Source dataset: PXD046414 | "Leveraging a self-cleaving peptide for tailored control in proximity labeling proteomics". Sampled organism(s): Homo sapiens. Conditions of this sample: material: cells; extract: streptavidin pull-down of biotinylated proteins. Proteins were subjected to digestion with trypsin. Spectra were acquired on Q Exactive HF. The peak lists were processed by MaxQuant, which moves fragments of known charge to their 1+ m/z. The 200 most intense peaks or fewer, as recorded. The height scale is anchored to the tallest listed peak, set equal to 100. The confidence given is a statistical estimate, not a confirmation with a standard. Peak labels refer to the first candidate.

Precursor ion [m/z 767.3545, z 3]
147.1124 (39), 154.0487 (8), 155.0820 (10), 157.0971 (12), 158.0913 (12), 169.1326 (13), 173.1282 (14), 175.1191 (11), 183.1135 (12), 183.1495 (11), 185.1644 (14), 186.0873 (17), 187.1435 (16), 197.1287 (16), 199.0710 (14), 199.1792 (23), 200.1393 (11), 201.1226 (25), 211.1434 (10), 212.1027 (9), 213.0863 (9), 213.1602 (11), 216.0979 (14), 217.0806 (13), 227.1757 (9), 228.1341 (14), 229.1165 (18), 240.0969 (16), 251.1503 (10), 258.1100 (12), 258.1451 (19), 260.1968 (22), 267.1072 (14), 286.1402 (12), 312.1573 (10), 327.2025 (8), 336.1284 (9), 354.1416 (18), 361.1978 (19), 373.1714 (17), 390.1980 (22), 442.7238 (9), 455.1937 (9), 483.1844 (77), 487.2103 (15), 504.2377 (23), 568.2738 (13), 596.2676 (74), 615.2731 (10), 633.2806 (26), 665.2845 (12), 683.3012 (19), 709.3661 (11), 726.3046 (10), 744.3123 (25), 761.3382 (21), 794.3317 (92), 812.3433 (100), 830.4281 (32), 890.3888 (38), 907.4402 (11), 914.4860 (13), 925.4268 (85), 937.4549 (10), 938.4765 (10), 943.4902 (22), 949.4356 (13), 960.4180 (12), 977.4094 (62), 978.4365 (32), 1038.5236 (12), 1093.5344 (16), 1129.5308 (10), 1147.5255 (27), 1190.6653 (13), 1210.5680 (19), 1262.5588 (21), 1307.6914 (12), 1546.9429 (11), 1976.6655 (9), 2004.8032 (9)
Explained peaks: y1 147.1124, y3 390.1980, y4 504.2377, y5 633.2806, y6 761.3382, y7 890.3888, y8 977.4094, y10 1147.5255, y11 1262.5588, b2 217.0806, b3 354.1416, b4 483.1844, b5 596.2676, b6 683.3012, b7 812.3433, b8 925.4268, b9 1038.5236, b11 1210.5680, y2-H2O 258.1451, y3-NH3 373.1714, y4-NH3 487.2103, y5-H2O 615.2731, y6-NH3 744.3123, y10-H2O 1129.5308, b2-H2O 199.0710, b3-H2O 336.1284, b6-H2O 665.2845, b7-H2O 794.3317, b10-H2O++ 568.2738, IS-CO internal 173.1282, IS-H2O internal 183.1135, II-CO internal 199.1792, IS internal 201.1226, II internal 227.1757, ID internal 229.1165, EQ-H2O internal 240.0969, EQ internal 258.1100, EH internal 267.1072, IDG internal 286.1402
Rank 1: SEHEISEIIDGLSEQENNEK - 99%
Modifications: none | Error: -1.5 ppm | Share of listed intensity explained: 66% | Cleavages seen: 17 of 19 | Stretches of unproven order: S1-E2, N18-E19